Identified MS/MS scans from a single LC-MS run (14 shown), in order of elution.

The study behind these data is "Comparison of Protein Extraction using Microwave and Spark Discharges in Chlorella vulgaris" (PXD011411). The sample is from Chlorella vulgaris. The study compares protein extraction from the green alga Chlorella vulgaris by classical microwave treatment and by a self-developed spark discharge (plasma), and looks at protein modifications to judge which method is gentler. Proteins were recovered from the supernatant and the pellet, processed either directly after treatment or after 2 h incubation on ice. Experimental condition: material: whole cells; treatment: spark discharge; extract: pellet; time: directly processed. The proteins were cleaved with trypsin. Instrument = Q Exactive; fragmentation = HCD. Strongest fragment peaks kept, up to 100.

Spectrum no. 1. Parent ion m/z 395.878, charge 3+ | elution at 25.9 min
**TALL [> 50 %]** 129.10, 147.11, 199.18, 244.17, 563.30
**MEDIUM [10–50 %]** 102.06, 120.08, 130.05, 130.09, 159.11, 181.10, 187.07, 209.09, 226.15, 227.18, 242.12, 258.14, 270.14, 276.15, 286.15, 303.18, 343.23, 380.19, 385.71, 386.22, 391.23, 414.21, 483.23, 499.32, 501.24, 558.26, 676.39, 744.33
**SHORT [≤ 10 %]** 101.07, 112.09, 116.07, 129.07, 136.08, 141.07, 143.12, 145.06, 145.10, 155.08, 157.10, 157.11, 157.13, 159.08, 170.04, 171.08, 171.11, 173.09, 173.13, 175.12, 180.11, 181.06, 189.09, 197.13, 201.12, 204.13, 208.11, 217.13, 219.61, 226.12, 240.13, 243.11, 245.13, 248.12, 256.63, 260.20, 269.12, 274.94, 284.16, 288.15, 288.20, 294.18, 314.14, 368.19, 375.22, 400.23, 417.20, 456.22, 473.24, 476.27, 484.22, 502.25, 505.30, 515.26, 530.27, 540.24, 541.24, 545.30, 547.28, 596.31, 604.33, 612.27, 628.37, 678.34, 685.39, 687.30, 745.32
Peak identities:
147.11 y1 +K
244.17 y2 +P
343.23 y3 +V
499.32 y5 +GV
628.37 y6 +E
685.39 y7 +G
258.14 y8(3+) +S
515.26 y10(2+) +EQ
286.15 b2 +RE
414.21 b3 +Q
501.24 b4 +S
558.26 b5 +G
687.30 b6 +E
744.33 b7 +G
129.10 y1-18
130.09 y1-17
226.15 y2-18
269.12 b2-17
483.23 b4-18
242.12 b4-18(2+)
541.24 b5-17
386.22 a3
473.24 a4
530.27 a5
101.07 Imm-Q
102.06 Imm-E
112.09 Imm-R-17
Putative peptide: REQSGEGVVPK (99%)
Elemental formula: C49H84N16O18 | Calculated monoisotopic mass: 1184.6149 Da | Bonds covered: 10 of 10 | Taxon: Chlorella vulgaris | Measured neutral mass: 1184.612 Da

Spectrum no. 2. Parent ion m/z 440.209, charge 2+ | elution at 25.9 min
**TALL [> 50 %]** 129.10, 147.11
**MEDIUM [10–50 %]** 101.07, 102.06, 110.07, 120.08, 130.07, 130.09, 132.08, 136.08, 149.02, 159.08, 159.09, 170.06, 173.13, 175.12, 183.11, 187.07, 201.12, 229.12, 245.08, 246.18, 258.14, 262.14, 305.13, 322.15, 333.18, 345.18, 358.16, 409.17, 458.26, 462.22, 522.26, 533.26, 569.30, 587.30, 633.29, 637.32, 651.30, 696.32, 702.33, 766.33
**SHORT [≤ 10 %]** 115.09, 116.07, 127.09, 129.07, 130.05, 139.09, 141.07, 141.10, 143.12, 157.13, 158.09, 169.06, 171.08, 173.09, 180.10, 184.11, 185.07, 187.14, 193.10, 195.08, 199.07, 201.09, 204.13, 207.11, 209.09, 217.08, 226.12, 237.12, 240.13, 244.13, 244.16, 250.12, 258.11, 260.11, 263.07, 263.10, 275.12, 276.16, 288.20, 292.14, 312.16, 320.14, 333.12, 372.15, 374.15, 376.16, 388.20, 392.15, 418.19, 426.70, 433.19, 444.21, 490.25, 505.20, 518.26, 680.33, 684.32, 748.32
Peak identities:
147.11 y1 +K
262.14 y2 +D
409.17 y3 +M(ox)
522.26 y4 +L
651.30 y5 +E
766.33 y6 +D
229.12 b2 +LD
358.16 b3 +E
129.10 y1-18
130.09 y1-17
244.13 y2-18
345.18 y3-64
392.15 y3-17
458.26 y4-64
587.30 y5-64
633.29 y5-18
702.33 y6-64
748.32 y6-18
201.12 a2
505.20 internal DELM(ox)
102.06 Imm-E
Putative peptide: LDELM(ox)DK (99%)
Elemental formula: C36H62N8O15S | Calculated monoisotopic mass: 878.4055 Da | Bonds covered: 6 of 6 | Taxon: Chlorella vulgaris | Measured neutral mass: 878.403 Da

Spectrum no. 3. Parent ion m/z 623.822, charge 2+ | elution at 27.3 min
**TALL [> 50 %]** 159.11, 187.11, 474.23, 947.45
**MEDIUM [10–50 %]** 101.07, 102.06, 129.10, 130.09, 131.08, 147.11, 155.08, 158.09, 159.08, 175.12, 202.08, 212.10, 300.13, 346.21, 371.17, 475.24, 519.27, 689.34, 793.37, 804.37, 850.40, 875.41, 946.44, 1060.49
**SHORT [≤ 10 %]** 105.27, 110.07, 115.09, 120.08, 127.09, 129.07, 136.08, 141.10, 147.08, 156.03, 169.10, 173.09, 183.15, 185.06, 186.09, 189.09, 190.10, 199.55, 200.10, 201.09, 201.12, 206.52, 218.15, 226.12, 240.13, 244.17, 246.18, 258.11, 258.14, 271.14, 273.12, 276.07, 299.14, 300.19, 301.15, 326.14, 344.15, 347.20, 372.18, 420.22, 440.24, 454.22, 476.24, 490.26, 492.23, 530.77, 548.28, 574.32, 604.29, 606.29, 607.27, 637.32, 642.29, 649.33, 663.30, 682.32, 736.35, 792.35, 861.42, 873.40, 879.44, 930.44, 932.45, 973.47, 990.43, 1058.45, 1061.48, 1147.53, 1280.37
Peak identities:
175.12 y1 +R
420.22 y4 +SGT
548.28 y5 +Q
649.33 y6 +T
736.35 y7 +S
793.37 y8 +G
850.40 y9 +G
947.45 y10 +P
474.23 y10(2+)
530.77 y11(2+) +L
187.11 b2 +SV
300.19 b3 +L
158.09 y1-17
930.44 y10-17
169.10 b2-18
159.11 a2
127.09 internal PG-28
131.08 internal GT-28
155.08 internal PG
159.08 internal GT
189.09 internal ST
202.08 internal GGS
212.10 internal PGG
273.12 internal QSG
299.14 internal PGGS
101.07 Imm-Q
Putative peptide: SVLPGGSTQSGTR (99%)
Elemental formula: C50H87N17O20 | Calculated monoisotopic mass: 1245.6313 Da | Bonds covered: 9 of 12 | Taxon: Chlorella vulgaris | Measured neutral mass: 1245.629 Da
Likely co-fragmented peptide: VSNAADDVEGAAK, 2+, precursor 623.80. Ions: y1 147.11, y2 218.15, b3 301.15, y4 346.21, b4 372.18, y6 574.32, y8 804.37, y9 875.41, y10 946.44, y11 1060.49, y12 1147.53

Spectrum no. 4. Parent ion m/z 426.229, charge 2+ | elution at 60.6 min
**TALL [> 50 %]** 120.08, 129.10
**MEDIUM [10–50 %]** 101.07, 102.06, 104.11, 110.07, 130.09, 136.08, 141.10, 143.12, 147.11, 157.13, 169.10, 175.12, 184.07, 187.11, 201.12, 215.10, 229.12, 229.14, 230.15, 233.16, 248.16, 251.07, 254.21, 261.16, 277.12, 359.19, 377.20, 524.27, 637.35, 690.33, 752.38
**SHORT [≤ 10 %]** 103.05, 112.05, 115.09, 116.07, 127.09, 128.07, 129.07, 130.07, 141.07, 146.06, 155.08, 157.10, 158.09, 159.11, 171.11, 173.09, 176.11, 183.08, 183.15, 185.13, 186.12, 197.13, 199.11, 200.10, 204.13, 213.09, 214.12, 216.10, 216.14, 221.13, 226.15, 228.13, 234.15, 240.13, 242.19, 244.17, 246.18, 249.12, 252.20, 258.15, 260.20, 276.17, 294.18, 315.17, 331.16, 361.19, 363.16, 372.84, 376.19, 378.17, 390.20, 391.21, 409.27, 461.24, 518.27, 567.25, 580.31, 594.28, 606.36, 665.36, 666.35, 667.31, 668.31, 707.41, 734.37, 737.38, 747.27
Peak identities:
147.11 y1 +K
248.16 y2 +T
377.20 y3 +E
524.27 y4 +F
637.35 y5 +L
752.38 y6 +D
215.10 b2 +VD
129.10 y1-18
130.09 y1-17
230.15 y2-18
359.19 y3-18
734.37 y6-18
187.11 a2
376.19 internal DLF
378.17 internal FET
390.20 internal LFE
102.06 Imm-E
120.08 Imm-F
Putative peptide: VDLFETK (99%)
Elemental formula: C39H62N8O13 | Calculated monoisotopic mass: 850.4436 Da | Bonds covered: 6 of 6 | Taxon: Chlorella vulgaris | Measured neutral mass: 850.443 Da

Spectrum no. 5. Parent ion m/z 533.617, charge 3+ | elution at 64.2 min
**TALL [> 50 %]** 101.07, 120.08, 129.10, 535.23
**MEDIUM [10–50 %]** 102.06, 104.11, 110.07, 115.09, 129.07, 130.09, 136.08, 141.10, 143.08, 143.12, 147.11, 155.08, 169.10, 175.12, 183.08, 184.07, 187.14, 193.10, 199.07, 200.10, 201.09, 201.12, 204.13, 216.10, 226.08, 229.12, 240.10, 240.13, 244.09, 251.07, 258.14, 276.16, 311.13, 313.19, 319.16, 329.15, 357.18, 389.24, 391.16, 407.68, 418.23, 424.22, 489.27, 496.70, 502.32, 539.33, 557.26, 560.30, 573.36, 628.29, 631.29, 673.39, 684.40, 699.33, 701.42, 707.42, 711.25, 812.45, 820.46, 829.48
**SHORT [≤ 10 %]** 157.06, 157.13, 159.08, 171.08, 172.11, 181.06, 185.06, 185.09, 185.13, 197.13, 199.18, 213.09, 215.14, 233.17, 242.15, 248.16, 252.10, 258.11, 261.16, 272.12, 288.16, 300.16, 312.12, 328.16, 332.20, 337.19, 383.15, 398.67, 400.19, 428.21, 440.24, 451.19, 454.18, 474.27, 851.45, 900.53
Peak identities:
147.11 y1 +K
276.16 y2 +E
389.24 y3 +I
502.32 y4 +L
573.36 y5 +A
701.42 y6 +Q
829.48 y7 +Q
229.12 b2 +VE
357.18 b3 +Q
428.21 b4 +A
557.26 b5 +E
628.29 b6 +A
699.33 b7 +A
129.10 y1-18
130.09 y1-17
258.14 y2-18
684.40 y6-17
812.45 y7-17
201.12 a2
272.12 internal AEA
311.13 internal EQA-18
313.19 internal QAL
328.16 internal AQQ
329.15 internal EQA
400.19 internal QAEA
101.07 Imm-Q
102.06 Imm-E
Putative peptide: VEQAEAAAQQALIEK (99%)
Elemental formula: C68H115N19O25 | Calculated monoisotopic mass: 1597.8312 Da | Bonds covered: 13 of 14 | Taxon: Chlorella vulgaris | Measured neutral mass: 1597.829 Da

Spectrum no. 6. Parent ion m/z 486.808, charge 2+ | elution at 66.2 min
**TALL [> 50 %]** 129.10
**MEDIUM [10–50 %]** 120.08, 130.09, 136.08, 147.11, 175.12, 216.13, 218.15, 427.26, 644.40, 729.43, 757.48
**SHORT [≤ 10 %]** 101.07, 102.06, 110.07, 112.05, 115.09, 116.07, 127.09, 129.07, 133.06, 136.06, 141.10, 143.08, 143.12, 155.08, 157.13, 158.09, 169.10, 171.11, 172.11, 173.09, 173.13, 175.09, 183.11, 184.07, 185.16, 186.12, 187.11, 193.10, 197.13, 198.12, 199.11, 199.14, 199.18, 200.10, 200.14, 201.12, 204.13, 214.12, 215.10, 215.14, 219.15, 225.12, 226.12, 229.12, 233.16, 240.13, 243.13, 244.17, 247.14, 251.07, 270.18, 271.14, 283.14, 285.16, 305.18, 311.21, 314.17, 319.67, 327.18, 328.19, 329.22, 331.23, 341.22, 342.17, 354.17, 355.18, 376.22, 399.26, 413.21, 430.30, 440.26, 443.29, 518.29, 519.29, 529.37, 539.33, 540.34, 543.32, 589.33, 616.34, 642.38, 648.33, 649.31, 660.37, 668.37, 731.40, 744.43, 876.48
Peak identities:
147.11 y1 +K
218.15 y2 +A
331.23 y3 +I
430.30 y4 +V
529.37 y5 +V
644.40 y6 +D
757.48 y7 +L
443.29 y8(2+) +K
216.13 b2 +SK
329.22 b3 +L
543.32 b5 +DV
642.38 b6 +V
129.10 y1-18
130.09 y1-17
200.14 y2-18
201.12 y2-17
198.12 b2-18
199.11 b2-17
311.21 b3-18
314.17 internal DVV
328.19 internal LDV
427.26 internal LDVV
Putative peptide: SKLDVVIAK (99%)
Elemental formula: C44H81N11O13 | Calculated monoisotopic mass: 971.6015 Da | Bonds covered: 8 of 8 | Taxon: Chlorella vulgaris | Measured neutral mass: 971.601 Da

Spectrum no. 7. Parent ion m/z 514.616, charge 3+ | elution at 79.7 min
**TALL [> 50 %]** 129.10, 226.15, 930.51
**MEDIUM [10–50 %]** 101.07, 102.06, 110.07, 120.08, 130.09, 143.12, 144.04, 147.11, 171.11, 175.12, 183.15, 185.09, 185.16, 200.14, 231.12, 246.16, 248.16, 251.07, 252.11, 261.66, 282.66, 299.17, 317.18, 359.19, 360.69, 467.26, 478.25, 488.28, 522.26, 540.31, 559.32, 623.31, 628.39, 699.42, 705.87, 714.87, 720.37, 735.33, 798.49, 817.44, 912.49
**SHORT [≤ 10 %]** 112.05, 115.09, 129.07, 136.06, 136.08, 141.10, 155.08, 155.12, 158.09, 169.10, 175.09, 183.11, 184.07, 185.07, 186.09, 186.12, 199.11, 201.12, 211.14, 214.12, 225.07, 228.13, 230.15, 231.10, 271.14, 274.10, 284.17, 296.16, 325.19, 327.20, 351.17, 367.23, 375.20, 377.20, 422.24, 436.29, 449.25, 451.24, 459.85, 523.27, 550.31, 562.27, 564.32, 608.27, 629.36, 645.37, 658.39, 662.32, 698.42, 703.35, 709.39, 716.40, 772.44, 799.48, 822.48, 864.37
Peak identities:
175.12 y1 +R
246.16 y2 +A
375.20 y3 +E
522.26 y4 +F
623.31 y5 +T
720.37 y6 +P
360.69 y6(2+)
930.51 y8 +PL
714.87 y13(2+)
171.11 b2 +IG
709.39 b7
822.48 b8 +L
158.09 y1-17
912.49 y8-18
705.87 y13-18(2+)
143.12 a2
274.10 internal GDT
327.20 internal TPK
436.29 internal PKPL
102.06 Imm-E
120.08 Imm-F
Putative peptide: IGDTPKPLPTFEAR (99%)
Elemental formula: C70H112N18O21 | Calculated monoisotopic mass: 1540.8249 Da | Bonds covered: 10 of 13 | Taxon: Chlorella vulgaris | Measured neutral mass: 1540.826 Da

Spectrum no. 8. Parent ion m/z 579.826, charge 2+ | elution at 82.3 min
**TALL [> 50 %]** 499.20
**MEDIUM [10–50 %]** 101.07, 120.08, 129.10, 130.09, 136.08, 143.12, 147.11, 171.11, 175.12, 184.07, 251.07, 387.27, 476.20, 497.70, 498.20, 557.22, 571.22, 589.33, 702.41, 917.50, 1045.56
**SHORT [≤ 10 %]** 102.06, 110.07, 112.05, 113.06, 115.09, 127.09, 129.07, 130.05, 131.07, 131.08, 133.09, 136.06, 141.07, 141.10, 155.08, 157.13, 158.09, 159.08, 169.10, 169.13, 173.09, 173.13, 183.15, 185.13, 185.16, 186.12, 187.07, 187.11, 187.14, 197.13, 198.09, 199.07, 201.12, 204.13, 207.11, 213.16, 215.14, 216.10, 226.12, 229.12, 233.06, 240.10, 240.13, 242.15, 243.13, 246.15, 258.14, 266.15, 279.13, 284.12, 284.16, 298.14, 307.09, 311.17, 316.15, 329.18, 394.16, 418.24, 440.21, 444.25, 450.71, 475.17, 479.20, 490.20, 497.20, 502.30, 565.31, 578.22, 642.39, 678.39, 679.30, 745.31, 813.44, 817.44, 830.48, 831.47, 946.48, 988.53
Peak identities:
175.12 y1 +R
387.27 y3 +LV
502.30 y4 +D
589.33 y5 +S
702.41 y6 +L
830.48 y7 +Q
917.50 y8 +S
1045.56 y10 +GA
171.11 b2 +LG
242.15 b3 +A
329.18 b4 +S
158.09 y1-17
813.44 y7-17
311.17 b4-18
440.21 b5-17
143.12 a2
198.09 internal GAS-18
216.10 internal GAS
298.14 internal LSD-18
316.15 internal LSD
101.07 Imm-Q
Putative peptide: LGASQLSDLVR (99%)
Elemental formula: C49H87N15O17 | Calculated monoisotopic mass: 1157.6404 Da | Bonds covered: 9 of 10 | Taxon: Chlorella vulgaris | Measured neutral mass: 1157.637 Da

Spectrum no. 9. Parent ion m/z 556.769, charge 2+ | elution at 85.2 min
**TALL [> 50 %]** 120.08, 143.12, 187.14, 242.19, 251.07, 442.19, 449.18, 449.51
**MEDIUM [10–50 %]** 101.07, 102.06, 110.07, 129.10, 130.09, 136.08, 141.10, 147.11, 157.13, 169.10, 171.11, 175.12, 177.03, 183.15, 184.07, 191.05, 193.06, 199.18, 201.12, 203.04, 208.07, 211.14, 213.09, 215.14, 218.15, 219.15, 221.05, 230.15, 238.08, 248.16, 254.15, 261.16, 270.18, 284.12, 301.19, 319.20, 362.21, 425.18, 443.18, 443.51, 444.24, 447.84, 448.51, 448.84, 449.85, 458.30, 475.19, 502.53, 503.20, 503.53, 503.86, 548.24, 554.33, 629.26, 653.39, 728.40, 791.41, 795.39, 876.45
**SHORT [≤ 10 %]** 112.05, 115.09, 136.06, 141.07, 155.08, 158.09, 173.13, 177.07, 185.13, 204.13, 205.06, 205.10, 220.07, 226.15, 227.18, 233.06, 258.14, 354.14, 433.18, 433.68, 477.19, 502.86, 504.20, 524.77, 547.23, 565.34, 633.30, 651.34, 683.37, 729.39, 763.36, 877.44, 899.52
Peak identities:
147.11 y1 +K
218.15 y2 +A
319.20 y3 +T
565.34 y5 +VF
795.39 y7 +DD
205.06 b2 +M(ox)G
433.18 b4 +LD
129.10 y1-18
130.09 y1-17
201.12 y2-17
301.19 y3-18
141.07 b2-64
254.15 b3-64
629.26 b6-18
177.07 a2
524.77 parent-64(2+)
120.08 Imm-F
Putative peptide: M(ox)GLDDVFTAK (90%)
Elemental formula: C48H77N11O17S | Calculated monoisotopic mass: 1111.5220 Da | Bonds covered: 7 of 9 | Taxon: Chlorella vulgaris | Measured neutral mass: 1111.523 Da

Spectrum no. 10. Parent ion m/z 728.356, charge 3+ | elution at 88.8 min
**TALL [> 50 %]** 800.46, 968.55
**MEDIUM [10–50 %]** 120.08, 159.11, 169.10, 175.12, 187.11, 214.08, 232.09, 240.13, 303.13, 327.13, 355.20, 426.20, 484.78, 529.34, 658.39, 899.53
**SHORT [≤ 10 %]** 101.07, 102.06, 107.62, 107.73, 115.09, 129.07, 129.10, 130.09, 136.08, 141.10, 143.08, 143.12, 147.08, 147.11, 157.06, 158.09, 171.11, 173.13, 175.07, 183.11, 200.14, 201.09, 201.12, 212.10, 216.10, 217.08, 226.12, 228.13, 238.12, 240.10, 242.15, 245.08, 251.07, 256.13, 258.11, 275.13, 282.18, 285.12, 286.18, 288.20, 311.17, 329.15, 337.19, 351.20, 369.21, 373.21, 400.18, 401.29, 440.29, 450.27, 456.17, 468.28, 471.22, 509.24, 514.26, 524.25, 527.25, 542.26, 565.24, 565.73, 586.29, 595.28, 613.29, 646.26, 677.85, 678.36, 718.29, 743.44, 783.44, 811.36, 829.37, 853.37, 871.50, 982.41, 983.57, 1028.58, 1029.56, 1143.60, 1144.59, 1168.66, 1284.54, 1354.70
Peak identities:
175.12 y1 +R
288.20 y2 +L
401.29 y3 +L
529.34 y4 +Q
658.39 y5 +E
800.46 y7 +AA
899.53 y8 +V
450.27 y8(2+)
1028.58 y9 +E
1143.60 y10 +D
1354.70 y12 +PN
677.85 y12(2+)
175.07 b2 +SS
232.09 b3 +G
303.13 b4 +A
400.18 b5 +P
471.22 b6 +A
542.26 b7 +A
613.29 b8 +A
829.37 b10 +DT
1284.54 b14
158.09 y1-17
783.44 y7-17
157.06 b2-18
214.08 b3-18
285.12 b4-18
524.25 b7-18
595.28 b8-18
811.36 b10-18
147.08 a2
275.13 a4
514.26 a7
216.10 internal SGA
226.12 internal GAP
240.13 internal APA
242.15 internal VAA
258.11 internal AAD
311.17 internal APAA
327.13 internal PND
329.15 internal AEQ
426.20 internal PAAAD
456.17 internal PNDE
527.25 internal PAAADT
101.07 Imm-Q
102.06 Imm-E
678.36 y12(2+) iso1
Putative peptide: SSGAPAAADTPNDEVAAEQLLR (99%)
Elemental formula: C90H147N27O36 | Calculated monoisotopic mass: 2182.0502 Da | Bonds covered: 17 of 21 | Taxon: Chlorella vulgaris | Measured neutral mass: 2182.046 Da

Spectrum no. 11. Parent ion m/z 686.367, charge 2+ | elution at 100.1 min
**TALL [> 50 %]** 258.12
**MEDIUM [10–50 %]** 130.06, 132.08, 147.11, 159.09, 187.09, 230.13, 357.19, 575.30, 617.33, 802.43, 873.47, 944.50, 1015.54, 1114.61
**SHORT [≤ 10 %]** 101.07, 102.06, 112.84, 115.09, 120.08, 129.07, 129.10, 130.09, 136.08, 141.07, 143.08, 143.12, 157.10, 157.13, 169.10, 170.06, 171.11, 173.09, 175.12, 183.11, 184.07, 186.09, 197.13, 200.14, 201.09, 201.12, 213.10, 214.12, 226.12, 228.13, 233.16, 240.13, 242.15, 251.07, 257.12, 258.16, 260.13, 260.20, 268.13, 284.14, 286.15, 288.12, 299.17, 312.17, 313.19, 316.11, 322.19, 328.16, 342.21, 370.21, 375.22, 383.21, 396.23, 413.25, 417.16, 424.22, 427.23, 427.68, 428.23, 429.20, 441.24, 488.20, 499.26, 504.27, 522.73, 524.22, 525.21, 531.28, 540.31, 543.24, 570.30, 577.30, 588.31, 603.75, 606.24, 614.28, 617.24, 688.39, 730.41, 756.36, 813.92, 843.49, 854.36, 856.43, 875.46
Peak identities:
147.11 y1 +K
260.20 y2 +L
375.22 y3 +D
504.27 y4 +E
575.30 y5 +A
688.39 y6 +I
802.43 y7 +N
873.47 y8 +A
944.50 y9 +A
1015.54 y10 +A
1114.61 y11 +V
258.12 b2 +AW
357.19 b3 +V
428.23 b4 +A
499.26 b5 +A
570.30 b6 +A
129.10 y1-18
130.09 y1-17
230.13 a2
115.09 internal AA-28
143.08 internal AA
143.12 internal VA-28
171.11 internal VA
173.09 internal AE-28
186.09 internal AN
200.14 internal NI-28
201.09 internal AE
214.12 internal AAA
228.13 internal NI
242.15 internal VAA
257.12 internal AAN
286.15 internal WV
299.17 internal ANI
313.19 internal VAAA
316.11 internal AED
328.16 internal AAAN
370.21 internal AANI
429.20 internal IAED
102.06 Imm-E
159.09 Imm-W
Putative peptide: AWVAAANIAEDLK (99%)
Elemental formula: C62H98N16O19 | Calculated monoisotopic mass: 1370.7194 Da | Bonds covered: 11 of 12 | Taxon: Chlorella vulgaris | Measured neutral mass: 1370.719 Da

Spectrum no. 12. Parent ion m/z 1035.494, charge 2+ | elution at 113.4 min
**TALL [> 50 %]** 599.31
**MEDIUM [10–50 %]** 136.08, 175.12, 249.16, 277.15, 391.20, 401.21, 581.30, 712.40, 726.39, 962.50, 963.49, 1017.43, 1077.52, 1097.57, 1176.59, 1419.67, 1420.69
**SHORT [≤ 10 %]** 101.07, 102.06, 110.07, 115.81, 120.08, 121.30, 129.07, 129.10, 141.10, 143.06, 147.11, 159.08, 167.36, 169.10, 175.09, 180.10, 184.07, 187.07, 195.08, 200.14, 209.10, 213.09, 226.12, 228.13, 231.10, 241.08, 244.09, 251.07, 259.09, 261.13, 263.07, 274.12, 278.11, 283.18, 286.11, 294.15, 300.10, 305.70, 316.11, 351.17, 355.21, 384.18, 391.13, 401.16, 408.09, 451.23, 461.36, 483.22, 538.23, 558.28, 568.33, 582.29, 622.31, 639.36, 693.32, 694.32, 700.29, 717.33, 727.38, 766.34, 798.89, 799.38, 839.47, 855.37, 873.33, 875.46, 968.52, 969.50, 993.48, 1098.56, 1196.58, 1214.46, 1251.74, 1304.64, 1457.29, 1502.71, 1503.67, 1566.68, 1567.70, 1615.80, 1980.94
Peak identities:
175.12 y1 +R
401.21 y3 +PE
599.31 y5 +PT
712.40 y6 +I
875.46 y7 +Y
962.50 y8 +S
1077.52 y9 +D
1176.59 y10 +V
1304.64 y11 +Q
1419.67 y12 +D
277.15 b2 +IY
391.20 b3 +N
766.34 b6 +LM(ox)D
384.18 y3-17
581.30 y5-18
582.29 y5-17
1502.71 y13-64
1615.80 y14-64
249.16 a2
200.14 internal NL-28
228.13 internal NL
244.09 internal DQ
261.13 internal LM(ox)
263.07 internal M(ox)D
278.11 internal YN
391.13 internal M(ox)DQ
101.07 Imm-Q
102.06 Imm-E
136.08 Imm-Y
Putative peptide: IYNLM(ox)DQVDSYIPTPER (99%)
Elemental formula: C91H140N22O31S | Calculated monoisotopic mass: 2068.9776 Da | Bonds covered: 12 of 16 | Taxon: Chlorella vulgaris | Measured neutral mass: 2068.973 Da

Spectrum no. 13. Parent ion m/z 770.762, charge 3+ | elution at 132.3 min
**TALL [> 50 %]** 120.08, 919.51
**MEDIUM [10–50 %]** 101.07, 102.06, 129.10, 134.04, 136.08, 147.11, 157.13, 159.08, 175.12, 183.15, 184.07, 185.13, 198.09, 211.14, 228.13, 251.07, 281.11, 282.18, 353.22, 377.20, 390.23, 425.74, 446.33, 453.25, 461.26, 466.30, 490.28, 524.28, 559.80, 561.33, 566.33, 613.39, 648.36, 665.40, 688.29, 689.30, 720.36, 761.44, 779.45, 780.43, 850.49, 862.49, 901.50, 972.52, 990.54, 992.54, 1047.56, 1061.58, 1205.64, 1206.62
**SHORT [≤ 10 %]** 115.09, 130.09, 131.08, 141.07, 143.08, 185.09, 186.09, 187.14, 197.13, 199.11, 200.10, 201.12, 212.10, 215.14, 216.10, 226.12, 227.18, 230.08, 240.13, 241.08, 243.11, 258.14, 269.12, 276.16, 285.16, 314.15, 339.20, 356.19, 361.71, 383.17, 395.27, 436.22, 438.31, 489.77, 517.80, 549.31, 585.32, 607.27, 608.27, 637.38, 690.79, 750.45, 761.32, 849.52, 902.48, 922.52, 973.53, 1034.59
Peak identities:
147.11 y1 +K
276.16 y2 +E
377.20 y3 +T
490.28 y4 +L
561.33 y5 +A
648.36 y6 +S
761.44 y7 +L
862.49 y8 +T
919.51 y9 +G
990.54 y10 +A
1061.58 y11 +A
1205.64 y13 +GS
185.13 b2 +AL
282.18 b3 +P
395.27 b4 +L
466.30 b5 +A
637.38 b7 +GN
750.45 b8 +I
849.52 b9 +V
1034.59 b12 +GGA
129.10 y1-18
130.09 y1-17
258.14 y2-18
901.50 y9-18
902.48 y9-17
973.53 y10-17
157.13 a2
438.31 a5
186.09 internal GGA
198.09 internal AGS-18
200.10 internal GAA
216.10 internal AGS
243.11 internal AGN
285.16 internal GNI
339.20 internal PLAG
356.19 internal LAGN
453.25 internal PLAGN
566.33 internal PLAGNI
102.06 Imm-E
Putative peptide: ALPLAGNIVGGAAGSAAGTLSALTEK (99%)
Elemental formula: C100H172N28O34 | Calculated monoisotopic mass: 2309.2591 Da | Bonds covered: 20 of 25 | Taxon: Chlorella vulgaris | Measured neutral mass: 2309.264 Da

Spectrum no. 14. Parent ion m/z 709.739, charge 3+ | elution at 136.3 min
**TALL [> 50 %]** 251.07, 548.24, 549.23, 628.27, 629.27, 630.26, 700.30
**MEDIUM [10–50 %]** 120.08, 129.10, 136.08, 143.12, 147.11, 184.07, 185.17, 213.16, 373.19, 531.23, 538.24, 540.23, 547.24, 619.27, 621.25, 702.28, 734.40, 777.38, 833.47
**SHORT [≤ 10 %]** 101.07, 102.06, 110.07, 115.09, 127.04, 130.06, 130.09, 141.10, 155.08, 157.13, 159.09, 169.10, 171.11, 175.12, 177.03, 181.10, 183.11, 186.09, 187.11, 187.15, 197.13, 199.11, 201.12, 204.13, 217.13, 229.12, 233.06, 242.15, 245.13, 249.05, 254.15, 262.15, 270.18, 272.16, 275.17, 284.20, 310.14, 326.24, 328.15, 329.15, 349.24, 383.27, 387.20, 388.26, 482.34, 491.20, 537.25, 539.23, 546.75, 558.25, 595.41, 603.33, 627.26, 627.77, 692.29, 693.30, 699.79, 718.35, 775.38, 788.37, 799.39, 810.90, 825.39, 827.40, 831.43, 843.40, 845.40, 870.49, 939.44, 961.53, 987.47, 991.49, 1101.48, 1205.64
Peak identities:
147.11 y1 +K
204.13 y2 +G
275.17 y3 +A
388.26 y4 +L
734.40 y8
833.47 y9 +V
961.53 y10 +Q
1205.64 y12 +PF
603.33 y12(2+)
213.16 b2 +LV
326.24 b3 +L
482.34 b5 +VG
595.41 b6 +L
129.10 y1-18
130.09 y1-17
187.11 y2-17
272.16 y6-17(2+)
185.17 a2
101.07 Imm-Q
102.06 Imm-E
120.08 Imm-F
Putative peptide: LVLVGLPTEPFQVSSATLAGK (90%)
Elemental formula: C98H163N23O29 | Calculated monoisotopic mass: 2126.1987 Da | Bonds covered: 12 of 20 | Taxon: Chlorella vulgaris | Measured neutral mass: 2126.195 Da